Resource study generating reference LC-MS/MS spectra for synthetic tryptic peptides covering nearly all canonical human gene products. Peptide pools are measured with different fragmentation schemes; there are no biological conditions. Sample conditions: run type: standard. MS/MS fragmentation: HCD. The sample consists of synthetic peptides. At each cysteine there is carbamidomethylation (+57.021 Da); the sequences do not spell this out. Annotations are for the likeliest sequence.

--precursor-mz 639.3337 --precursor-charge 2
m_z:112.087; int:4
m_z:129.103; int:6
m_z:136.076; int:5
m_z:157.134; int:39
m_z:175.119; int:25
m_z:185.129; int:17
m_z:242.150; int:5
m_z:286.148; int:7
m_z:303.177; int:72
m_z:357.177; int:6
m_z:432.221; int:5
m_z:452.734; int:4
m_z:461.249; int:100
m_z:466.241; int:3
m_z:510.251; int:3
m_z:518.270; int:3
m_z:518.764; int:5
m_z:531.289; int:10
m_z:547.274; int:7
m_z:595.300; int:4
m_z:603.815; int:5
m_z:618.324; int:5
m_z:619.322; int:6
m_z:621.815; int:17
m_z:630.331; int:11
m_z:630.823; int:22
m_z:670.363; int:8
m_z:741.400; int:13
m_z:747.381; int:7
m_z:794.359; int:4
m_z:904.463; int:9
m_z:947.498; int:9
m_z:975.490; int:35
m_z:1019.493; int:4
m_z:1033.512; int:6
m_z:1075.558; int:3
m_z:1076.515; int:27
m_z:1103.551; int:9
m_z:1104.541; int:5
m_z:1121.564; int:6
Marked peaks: 175.119 [y1]; 303.177 [y2]; 432.221 [y3]; 531.289 [y4]; 461.249 [y7++]; 518.764 [y8++]; 547.274 [y9++]; 603.815 [y10++]; 185.129 [b2]; 242.150 [b3]; 357.177 [b4]; 747.381 [b7]; 975.490 [b9]; 1103.551 [b10]; 286.148 [y2-NH3]; 670.363 [y5-NH3]; 741.400 [y6-NH3]; 904.463 [y7-NH3]; 452.734 [y7-NH3++]; 1019.493 [y8-NH3]; 510.251 [y8-NH3++]; 1076.515 [y9-NH3]; 595.300 [y10-NH3++]; 157.134 [a2]; 947.498 [a9]; 1075.558 [a10]; 630.331 [precursor-H2O++]; 630.823 [precursor-NH3++]; 112.087 [Imm-R-NH3]; 136.076 [Imm-Y]
Possible peptides: {"ALGDYARVEQR": 0.99}
PTMs: none
Mass error: +0.4 ppm
Residues whose order the peaks leave open: Y5-R7